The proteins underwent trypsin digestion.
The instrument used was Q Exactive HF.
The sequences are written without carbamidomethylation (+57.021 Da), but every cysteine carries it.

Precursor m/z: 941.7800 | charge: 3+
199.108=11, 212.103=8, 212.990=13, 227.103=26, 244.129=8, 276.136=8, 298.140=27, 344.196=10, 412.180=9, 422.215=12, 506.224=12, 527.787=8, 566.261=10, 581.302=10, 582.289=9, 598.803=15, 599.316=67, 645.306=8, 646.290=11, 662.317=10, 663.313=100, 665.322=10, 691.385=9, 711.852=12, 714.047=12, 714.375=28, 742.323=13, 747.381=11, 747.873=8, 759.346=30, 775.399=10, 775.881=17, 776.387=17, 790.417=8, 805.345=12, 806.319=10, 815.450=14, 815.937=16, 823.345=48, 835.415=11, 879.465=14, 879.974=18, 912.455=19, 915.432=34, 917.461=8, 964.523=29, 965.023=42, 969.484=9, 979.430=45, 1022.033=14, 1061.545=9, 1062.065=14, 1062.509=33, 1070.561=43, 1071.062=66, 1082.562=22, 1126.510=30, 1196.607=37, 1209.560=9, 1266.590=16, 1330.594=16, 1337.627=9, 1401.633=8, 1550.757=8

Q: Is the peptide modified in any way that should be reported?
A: Yes, list oxidation on M25.

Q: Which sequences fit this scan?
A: FDKDGVLHGINPEAGFFGVCPGTNM[Oxidation]K (99%)

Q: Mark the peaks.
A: y2-18 (276.136), int. PEA (298.140), y3-64 (344.196), y7^2 (412.180), int. HGIN (422.215), b4 (506.224), y5 (566.261), b11^2 (598.803), y6-64 (599.316), y6-18 (645.306), y6-17 (646.290), b6 (662.317), y6 (663.313), b13^2 (711.852), b14^2 (747.381), y7-64 (759.346), b7 (775.399), b15^2 (775.881), b15^2 M+1 (776.387), y7-18 (805.345), y7-17 (806.319), y7 (823.345), b8 (912.455), y9-64 (915.432), b9 (969.484), y9 (979.430), y10-64 (1062.509), b10 (1082.562), y10 (1126.510), b11 (1196.607), y12-64 (1266.590), y12 (1330.594), y13-64 (1337.627), y13 (1401.633), b15 (1550.757)

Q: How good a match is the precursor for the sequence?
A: Calc. m/z 941.7792, error +0.9 ppm.

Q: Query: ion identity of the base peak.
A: What appears at m/z 663.313 is y6, namely the last 6 residues (PGTNMK), charge 1+.

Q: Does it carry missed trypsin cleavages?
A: The number of missed sites is 1: after K3.